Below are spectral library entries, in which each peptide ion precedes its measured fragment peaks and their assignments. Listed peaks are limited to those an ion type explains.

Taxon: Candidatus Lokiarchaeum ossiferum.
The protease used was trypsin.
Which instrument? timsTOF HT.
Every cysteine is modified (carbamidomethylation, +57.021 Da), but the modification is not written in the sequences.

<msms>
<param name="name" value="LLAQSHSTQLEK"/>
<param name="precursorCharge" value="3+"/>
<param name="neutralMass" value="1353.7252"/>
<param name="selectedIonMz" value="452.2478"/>
<masses>199.178 276.155 313.185 389.236 421.718 424.193 456.239 456.727 465.241 517.296 520.259 520.755 529.271 555.781 564.786 612.323 618.346 621.330 705.373 842.437 929.469 966.504 1040.493</masses>
<heights>79 29 31 55 47 28 26 21 164 55 40 190 127 108 999 77 64 610 124 122 270 43 28</heights>
<ion>"a2" "y2" "LAQ internal" "y3" "y7++" "AQSH internal" "y8-H2O++" "y8-NH3++" "y8++" "y4" "y9-H2O++" "y9-NH3++" "y9++" "y10-H2O++" "y10++" "y11-H2O++" "y5" "y11++" "y6" "y7" "y8" "b9" "y9-NH3"</ion>
</msms>
Estimated confidence: 99%